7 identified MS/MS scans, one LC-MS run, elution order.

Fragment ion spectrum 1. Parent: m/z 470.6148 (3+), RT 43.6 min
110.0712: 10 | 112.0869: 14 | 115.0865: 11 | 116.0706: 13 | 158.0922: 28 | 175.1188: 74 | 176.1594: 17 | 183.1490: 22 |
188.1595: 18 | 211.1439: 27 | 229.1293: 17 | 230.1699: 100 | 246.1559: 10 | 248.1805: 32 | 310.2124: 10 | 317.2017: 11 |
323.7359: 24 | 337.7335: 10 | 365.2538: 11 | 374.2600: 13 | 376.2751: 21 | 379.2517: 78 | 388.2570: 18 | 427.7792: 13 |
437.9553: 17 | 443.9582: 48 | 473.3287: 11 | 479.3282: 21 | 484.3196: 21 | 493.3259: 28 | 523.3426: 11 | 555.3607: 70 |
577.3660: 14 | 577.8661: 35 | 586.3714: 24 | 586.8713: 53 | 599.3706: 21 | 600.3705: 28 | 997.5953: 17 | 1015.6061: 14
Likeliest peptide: (+229.16)-SK(+229.16)T(+79.97)PLVAR
Confidence in the match: 99%
Formula: C54[13C]8H111N14[15N]2O18P | Precursor mass error: +1.2 ppm
What each peak is: 175.1188: y1; 246.1559: y2; 555.3607: y5; 317.2017: b1; 337.7335: b2 2+; 158.0922: y1-NH3; 229.1293: y2-NH3; 379.2517: b3-H3PO4 2+; 427.7792: b4-H3PO4 2+; 484.3196: b5-H3PO4 2+; 437.9553: precursor-H3PO4 3+; 310.2124: internal PLV; 112.0869: imm R-NH3; 230.1699: cleaved tag

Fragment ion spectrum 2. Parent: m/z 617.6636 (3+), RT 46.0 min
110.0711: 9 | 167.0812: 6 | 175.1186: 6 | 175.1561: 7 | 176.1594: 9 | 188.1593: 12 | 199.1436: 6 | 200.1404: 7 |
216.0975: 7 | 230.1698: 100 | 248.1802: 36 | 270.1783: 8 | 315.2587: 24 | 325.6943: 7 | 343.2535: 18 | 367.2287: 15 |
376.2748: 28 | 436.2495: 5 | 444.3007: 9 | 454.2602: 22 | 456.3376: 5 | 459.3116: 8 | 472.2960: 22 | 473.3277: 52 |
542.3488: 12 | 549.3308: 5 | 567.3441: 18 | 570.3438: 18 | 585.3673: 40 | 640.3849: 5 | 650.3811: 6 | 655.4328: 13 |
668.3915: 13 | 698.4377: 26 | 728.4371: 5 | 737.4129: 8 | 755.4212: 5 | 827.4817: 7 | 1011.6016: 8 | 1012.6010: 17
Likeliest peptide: (+229.16)-HSLTSQSQIS(+79.97)PK(+229.16)
Confidence in the match: 99%
Formula: C71[13C]8H134N19[15N]2O27P | Precursor mass error: -0.8 ppm | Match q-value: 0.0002
What each peak is: 376.2748: y1; 473.3277: y2; 367.2287: b1; 454.2602: b2; 567.3441: b3; 668.3915: b4; 755.4212: b5; 542.3488: y3-H3PO4; 655.4328: y4-H3PO4; 436.2495: b2-H2O; 549.3308: b3-H2O; 650.3811: b4-H2O; 325.6943: b4-H2O 2+; 737.4129: b5-H2O; 110.0711: imm H; 230.1698: cleaved tag

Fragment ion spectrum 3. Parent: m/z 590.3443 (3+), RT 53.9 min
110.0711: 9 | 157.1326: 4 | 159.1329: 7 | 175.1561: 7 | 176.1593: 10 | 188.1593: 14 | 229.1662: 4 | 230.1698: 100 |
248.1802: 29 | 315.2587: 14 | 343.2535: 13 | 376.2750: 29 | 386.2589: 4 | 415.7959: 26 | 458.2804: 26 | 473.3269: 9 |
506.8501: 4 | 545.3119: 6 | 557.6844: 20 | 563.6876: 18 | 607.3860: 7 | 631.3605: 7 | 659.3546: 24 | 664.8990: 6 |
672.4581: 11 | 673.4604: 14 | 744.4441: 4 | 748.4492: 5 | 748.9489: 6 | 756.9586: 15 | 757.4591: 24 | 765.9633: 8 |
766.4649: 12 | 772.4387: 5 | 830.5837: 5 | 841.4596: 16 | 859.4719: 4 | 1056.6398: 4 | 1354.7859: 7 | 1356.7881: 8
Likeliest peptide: (+229.16)-IDSNIS(+79.97)PK(+229.16)K(+229.16)
Confidence in the match: 99%
Formula: C67[13C]12H137N15[15N]3O24P | Precursor mass error: +0.4 ppm | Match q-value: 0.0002
What each peak is: 376.2750: y1; 830.5837: y3; 415.7959: y3 2+; 343.2535: b1; 458.2804: b2; 545.3119: b3; 659.3546: b4; 772.4387: b5; 506.8501: y5-H3PO4 2+; 607.3860: y7-H3PO4 2+; 664.8990: y8-H3PO4 2+; 841.4596: b6-H3PO4; 315.2587: a1; 631.3605: a4; 744.4441: a5; 557.6844: precursor-H3PO4 3+; 230.1698: cleaved tag

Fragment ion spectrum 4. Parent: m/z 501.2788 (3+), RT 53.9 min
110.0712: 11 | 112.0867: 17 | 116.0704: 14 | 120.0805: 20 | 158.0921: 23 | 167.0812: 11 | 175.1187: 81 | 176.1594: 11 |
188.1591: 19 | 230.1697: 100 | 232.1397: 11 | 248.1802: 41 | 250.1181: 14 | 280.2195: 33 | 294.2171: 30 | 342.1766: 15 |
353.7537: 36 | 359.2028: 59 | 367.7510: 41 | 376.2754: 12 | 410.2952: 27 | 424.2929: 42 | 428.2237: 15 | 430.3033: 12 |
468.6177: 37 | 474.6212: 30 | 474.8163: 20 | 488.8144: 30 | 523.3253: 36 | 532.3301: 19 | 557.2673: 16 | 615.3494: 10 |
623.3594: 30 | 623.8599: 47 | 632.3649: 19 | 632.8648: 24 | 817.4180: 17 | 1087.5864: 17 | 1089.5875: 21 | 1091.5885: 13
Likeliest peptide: (+229.16)-K(+229.16)FLES(+79.97)PSR
Confidence in the match: 99%
Formula: C59[13C]8H111N14[15N]2O20P | Precursor mass error: +2.6 ppm | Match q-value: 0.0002
What each peak is: 175.1187: y1; 359.2028: y3; 294.2171: b1 2+; 367.7510: b2 2+; 424.2929: b3 2+; 488.8144: b4 2+; 158.0921: y1-NH3; 342.1766: y3-NH3; 428.2237: y4-H3PO4; 557.2673: y5-H3PO4; 817.4180: y7-H3PO4; 523.3253: b5-H3PO4 2+; 468.6177: precursor-H3PO4 3+; 112.0867: imm R-NH3; 120.0805: imm F; 230.1697: cleaved tag

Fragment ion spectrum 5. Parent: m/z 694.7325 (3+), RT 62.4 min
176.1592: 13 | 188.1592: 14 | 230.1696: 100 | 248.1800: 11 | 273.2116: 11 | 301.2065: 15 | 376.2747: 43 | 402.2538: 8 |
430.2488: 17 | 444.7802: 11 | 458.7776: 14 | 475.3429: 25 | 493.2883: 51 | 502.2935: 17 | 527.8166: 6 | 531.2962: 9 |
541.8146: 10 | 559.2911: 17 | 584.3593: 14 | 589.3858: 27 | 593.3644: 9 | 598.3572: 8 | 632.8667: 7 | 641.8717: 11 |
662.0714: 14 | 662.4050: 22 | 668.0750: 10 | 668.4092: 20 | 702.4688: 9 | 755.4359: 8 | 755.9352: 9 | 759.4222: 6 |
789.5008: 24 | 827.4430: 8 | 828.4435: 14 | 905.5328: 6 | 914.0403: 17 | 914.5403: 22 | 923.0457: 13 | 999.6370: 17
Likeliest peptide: (+229.16)-AEEK(+229.16)S(+79.97)PISINVK(+229.16)
Confidence in the match: 99%
Formula: C81[13C]12H160N18[15N]3O29P | Precursor mass error: +0.7 ppm
What each peak is: 376.2747: y1; 475.3429: y2; 589.3858: y3; 702.4688: y4; 789.5008: y5; 999.6370: y7; 301.2065: b1; 430.2488: b2; 559.2911: b3; 458.7776: b4 2+; 493.2883: b5-H3PO4 2+; 541.8146: b6-H3PO4 2+; 598.3572: b7-H3PO4 2+; 641.8717: b8-H3PO4 2+; 755.4359: b10-H3PO4 2+; 273.2116: a1; 402.2538: a2; 531.2962: a3; 662.0714: precursor-H3PO4 3+; 230.1696: cleaved tag; 662.4050: precursor-H3PO4 3+ isotope; 755.9352: b10-H3PO4 2+ isotope

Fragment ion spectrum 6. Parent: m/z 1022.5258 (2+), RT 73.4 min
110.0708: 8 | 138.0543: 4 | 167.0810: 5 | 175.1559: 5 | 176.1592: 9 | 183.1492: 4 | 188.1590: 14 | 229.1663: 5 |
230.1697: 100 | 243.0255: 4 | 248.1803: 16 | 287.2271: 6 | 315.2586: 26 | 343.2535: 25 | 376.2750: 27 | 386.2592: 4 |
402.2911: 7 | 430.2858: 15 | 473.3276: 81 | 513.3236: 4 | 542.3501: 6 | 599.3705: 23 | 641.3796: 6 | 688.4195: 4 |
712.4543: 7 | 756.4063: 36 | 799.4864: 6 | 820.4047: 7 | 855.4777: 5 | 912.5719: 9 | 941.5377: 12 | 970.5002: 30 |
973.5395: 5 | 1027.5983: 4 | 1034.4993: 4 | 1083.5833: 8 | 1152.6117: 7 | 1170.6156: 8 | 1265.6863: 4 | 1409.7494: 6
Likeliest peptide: (+229.16)-ISM(+15.99)QDVDLSLGS(+79.97)PK(+229.16)
Confidence in the match: 99%
Formula: C79[13C]8H149N18[15N]2O31PS | Precursor mass error: +0.3 ppm | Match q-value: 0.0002
What each peak is: 376.2750: y1; 473.3276: y2; 343.2535: b1; 430.2858: b2; 820.4047: b5; 1034.4993: b7; 542.3501: y3-H3PO4; 599.3705: y4-H3PO4; 712.4543: y5-H3PO4; 799.4864: y6-H3PO4; 912.5719: y7-H3PO4; 1027.5983: y8-H3PO4; 513.3236: b3-CH4SO; 641.3796: b4-CH4SO; 756.4063: b5-CH4SO; 855.4777: b6-CH4SO; 970.5002: b7-CH4SO; 1083.5833: b8-CH4SO; 1170.6156: b9-CH4SO; 315.2586: a1; 402.2911: a2; 973.5395: precursor-H3PO4 2+; 230.1697: cleaved tag

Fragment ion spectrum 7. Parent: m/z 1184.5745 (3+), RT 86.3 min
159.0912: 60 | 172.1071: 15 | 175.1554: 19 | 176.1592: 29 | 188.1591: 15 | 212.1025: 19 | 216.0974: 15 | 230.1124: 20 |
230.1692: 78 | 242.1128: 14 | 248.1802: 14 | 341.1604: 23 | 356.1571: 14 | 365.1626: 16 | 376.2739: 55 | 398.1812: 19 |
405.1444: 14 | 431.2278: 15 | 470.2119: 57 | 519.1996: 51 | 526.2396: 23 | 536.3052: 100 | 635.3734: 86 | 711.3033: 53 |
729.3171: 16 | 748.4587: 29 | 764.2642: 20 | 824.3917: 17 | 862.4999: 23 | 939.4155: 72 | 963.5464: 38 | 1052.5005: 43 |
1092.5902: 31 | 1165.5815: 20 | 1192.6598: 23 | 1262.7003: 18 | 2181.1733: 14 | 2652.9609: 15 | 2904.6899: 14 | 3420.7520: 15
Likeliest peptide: (+229.16)-S(+79.97)C(+57.02)HDLDLLGQSPGWGQTQAVETNIVC(+57.02)K(+229.16)
Confidence in the match: 99%
Formula: C143[13C]8H242N39[15N]2O51PS2 | Precursor mass error: +0.7 ppm | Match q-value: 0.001
What each peak is: 376.2739: y1; 536.3052: y2; 635.3734: y3; 748.4587: y4; 862.4999: y5; 963.5464: y6; 1092.5902: y7; 1262.7003: y9; 405.1444: b4 2+; 519.1996: b6 2+; 711.3033: b4-H3PO4; 356.1571: b4-H3PO4 2+; 824.3917: b5-H3PO4; 939.4155: b6-H3PO4; 470.2119: b6-H3PO4 2+; 1052.5005: b7-H3PO4; 1165.5815: b8-H3PO4; 212.1025: internal QT-H2O; 216.0974: internal QS; 230.1124: internal QT; 242.1128: internal SPG; 341.1604: internal PGW; 398.1812: internal PGWG; 526.2396: internal PGWGQ; 159.0912: imm W; 230.1692: cleaved tag

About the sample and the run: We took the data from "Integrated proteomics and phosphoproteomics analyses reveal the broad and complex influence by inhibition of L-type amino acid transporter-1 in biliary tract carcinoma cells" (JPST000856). Sample: Homo sapiens. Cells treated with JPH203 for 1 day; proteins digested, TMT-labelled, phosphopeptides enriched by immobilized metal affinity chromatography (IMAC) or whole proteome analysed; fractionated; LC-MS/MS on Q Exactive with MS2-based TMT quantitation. Sample conditions: strain: KKU-213; material: biliary tract cancer cells; extract: IMAC phosphopeptide enrichment. Protein cleavage by trypsin. MS/MS acquired on Q Exactive.